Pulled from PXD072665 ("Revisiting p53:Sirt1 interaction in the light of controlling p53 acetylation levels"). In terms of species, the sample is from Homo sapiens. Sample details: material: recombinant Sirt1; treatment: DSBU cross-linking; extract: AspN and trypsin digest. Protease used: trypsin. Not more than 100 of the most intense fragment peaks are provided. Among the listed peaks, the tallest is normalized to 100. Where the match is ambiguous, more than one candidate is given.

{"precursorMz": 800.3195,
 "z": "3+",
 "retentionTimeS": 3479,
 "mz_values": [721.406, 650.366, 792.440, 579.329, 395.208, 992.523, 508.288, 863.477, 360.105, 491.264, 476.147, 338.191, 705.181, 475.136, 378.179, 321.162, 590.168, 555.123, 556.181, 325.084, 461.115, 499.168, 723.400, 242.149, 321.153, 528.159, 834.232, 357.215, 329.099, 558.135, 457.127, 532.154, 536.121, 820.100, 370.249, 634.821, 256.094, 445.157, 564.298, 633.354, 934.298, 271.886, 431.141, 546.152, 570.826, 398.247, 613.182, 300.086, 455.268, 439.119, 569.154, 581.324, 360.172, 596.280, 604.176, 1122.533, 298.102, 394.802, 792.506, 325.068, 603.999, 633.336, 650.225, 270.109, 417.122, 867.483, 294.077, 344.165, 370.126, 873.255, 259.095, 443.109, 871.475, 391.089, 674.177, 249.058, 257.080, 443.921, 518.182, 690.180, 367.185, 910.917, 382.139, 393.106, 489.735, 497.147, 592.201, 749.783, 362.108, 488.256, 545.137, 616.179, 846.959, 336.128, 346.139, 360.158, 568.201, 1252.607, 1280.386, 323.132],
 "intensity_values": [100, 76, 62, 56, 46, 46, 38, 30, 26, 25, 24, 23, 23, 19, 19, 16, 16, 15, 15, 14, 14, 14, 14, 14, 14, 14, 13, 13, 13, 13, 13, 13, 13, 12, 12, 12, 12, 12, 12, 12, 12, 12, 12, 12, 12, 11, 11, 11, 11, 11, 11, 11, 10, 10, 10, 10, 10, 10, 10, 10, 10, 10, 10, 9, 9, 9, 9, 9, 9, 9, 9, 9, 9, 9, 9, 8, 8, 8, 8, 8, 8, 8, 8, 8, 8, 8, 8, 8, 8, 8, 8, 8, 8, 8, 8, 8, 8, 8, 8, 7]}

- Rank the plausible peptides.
  DEDDDDEGEEEEEAAAAAIGYR
Confidence in the match: very strong

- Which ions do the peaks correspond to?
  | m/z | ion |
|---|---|
| 242.149 | int AIG |
| 259.095 | int EE |
| 321.153 | y2-NH3 |
| 360.105 | b3 |
| 378.179 | y3-NH3 |
| 395.208 | y3 |
| 431.141 | int DEGE |
| 445.157 | int EGEE |
| 457.127 | b4-H2O |
| 461.115 | int DDDD |
| 475.136 | b4 |
| 488.256 | y10-NH3^2 |
| 491.264 | y4-NH3 |
| 508.288 | y4 |
| 579.329 | y5 |
| 590.168 | b5 |
| 633.336 | y6-NH3 |
| 650.366 | y6 |
| 705.181 | b6 |
| 721.406 | y7 |
| 792.440 | y8 |
| 834.232 | b7 |
| 863.477 | y9 |
| 873.255 | b8-H2O |
| 992.523 | y10 |